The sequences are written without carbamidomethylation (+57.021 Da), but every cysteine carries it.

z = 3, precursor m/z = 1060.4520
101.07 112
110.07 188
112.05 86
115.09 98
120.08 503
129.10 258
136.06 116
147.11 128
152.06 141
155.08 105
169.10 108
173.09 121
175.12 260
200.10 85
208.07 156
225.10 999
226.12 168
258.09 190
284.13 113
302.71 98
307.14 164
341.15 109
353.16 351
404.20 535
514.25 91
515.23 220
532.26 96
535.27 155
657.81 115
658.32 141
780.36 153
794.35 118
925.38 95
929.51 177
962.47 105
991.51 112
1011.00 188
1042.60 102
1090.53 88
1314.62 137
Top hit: SHQLS(+79.97)PDRAPQDPGETDETLMFDQPCK
Confidence: 90%
PTMs: phosphorylation on S5
Error: -1.0 ppm
Intensity explained: 71%
Bonds covered: 8 of 26
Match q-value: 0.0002
Source protein: non-specific serine/threonine protein kinase (cpc-3, Q1K849)
Position in protein: 234-260
Precursor neutral mass: 3178.334 Da
Residues whose order the peaks leave open: S1-H2, L4-L20, F22-D23
Assigned peaks:
- y1, 147.11
- y2, 307.14
- y3, 404.20
- y4, 532.26
- y6, 794.35
- y7, 925.38
- b2, 225.10
- b3, 353.16
- y1-H2O, 129.10
- y4-H2O, 514.25
- y4-NH3, 515.23
- b5-H3PO4, 535.27
- b12-H3PO4, 1314.62
- b12-H3PO4^2, 657.81
- int PG, 155.08
- int AP, 169.10
- int PQ, 226.12
- int PC, 258.09
- int PGE, 284.13
- int PQD, 341.15
- immonium Q, 101.07
- immonium H, 110.07
- immonium F, 120.08
- b12-H3PO4^2+i, 658.32

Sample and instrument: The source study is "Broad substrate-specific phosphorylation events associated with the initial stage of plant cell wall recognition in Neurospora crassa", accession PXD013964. The sample was taken from Neurospora crassa. Conditions of this sample: strain: FGSC 2489; genotype: wild type; medium: Vogel's salts, pre-grown on 2% sucrose; treatment: D-glucose; dose: 2 mM; time: 2 minute; extract: IMAC phosphopeptide enrichment. Proteins were subjected to digestion with trypsin. The measurements were made on Q Exactive.